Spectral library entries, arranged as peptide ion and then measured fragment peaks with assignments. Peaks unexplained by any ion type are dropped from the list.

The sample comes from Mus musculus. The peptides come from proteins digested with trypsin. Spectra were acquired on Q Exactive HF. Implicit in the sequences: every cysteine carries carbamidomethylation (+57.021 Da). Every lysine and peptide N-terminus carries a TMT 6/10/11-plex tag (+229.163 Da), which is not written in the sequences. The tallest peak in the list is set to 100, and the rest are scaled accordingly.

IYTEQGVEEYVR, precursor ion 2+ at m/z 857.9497
101.0715 5 imm. Q
102.0556 6 imm. E
112.0875 3 imm. R-NH3
136.0760 21 imm. Y
158.0927 6 y1-NH3
175.1192 29 y1
230.1705 100 intact tag
241.0818 3 int(EE-H2O)
247.1081 3 int(YT-H2O)
257.1611 5 y2-NH3
259.0927 5 int(EE)
265.1188 3 int(YT)
274.1878 3 y2
315.2597 23 a1
343.2545 28 b1
437.2513 9 y3
506.3190 10 b2
566.2944 10 y4
607.3660 6 b3
708.4151 3 a4
736.4097 9 b4
851.4276 5 y7
864.4686 6 b5
921.4899 14 b6
962.4609 4 y8-NH3
979.4843 5 y8
1020.5594 5 b7
1108.5261 3 y9
1149.6021 5 b8
1209.5797 5 y10
1278.6428 3 b9
1372.6389 10 y11
ID confidence: 0.99

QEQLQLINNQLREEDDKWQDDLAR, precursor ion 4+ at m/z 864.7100
101.0716 18 imm. Q
112.0877 7 imm. R-NH3
158.0929 11 y1-NH3
175.1193 59 y1
229.1296 8 y2-NH3
230.1707 100 intact tag
242.1503 14 int(QL)
246.1567 6 y2
330.2345 14 a1
358.2297 23 b1
359.2407 63 y3
459.2791 8 a2
474.2681 44 y4
487.2731 24 b2
589.2944 6 y5
615.3316 51 b3
630.8502 23 y8++
688.3636 14 y9++
700.4225 7 a4
717.3553 7 y6
728.4158 30 b4
856.4757 39 b5
903.4368 10 y7
969.5603 22 b6
1033.1936 14 b21+++
1041.0486 12 b15++
1082.6475 6 b7
1098.5641 12 b16++
1260.6914 7 y8
ID confidence: 0.99